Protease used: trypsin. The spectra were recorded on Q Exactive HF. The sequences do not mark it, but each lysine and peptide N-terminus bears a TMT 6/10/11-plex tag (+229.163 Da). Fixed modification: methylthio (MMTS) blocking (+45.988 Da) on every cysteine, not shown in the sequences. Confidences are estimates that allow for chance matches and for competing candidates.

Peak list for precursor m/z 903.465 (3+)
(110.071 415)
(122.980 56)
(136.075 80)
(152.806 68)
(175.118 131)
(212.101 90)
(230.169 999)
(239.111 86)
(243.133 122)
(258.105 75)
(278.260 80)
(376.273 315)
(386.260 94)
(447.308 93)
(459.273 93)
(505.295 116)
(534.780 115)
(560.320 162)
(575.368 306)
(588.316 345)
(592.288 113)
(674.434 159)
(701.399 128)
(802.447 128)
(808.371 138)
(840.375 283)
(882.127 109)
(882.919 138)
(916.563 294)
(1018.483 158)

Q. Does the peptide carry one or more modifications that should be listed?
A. Yes, it bears oxidation on M11.

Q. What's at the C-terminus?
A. Lysine, K.

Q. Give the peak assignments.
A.
  230.17 whole tag
  110.07 immonium H
  588.32 b4
  376.27 y1
  575.37 y3
  916.56 y6
  840.38 b13²⁺
  560.32 a4
  674.43 y4
  802.45 b6
  701.40 b5
  243.13 EL internal
  534.78 b8²⁺
  592.29 b9²⁺
  882.13 p-CH4SO³⁺
  447.31 y2
  459.27 b3
  239.11 TH internal
  136.08 immonium Y

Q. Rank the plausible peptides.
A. GATELTHEDYM[+15.9949]EGILEVQAK [confident, 99%]

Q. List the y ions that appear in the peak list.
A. y1, y2, y3, y4 and y6.

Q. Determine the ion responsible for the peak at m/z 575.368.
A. Peak m/z 575.368 -> y3: the last 3 residues (QAK), charge 1+.

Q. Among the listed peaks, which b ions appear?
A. b3, b4, b5, b6, b8, b9 and b13.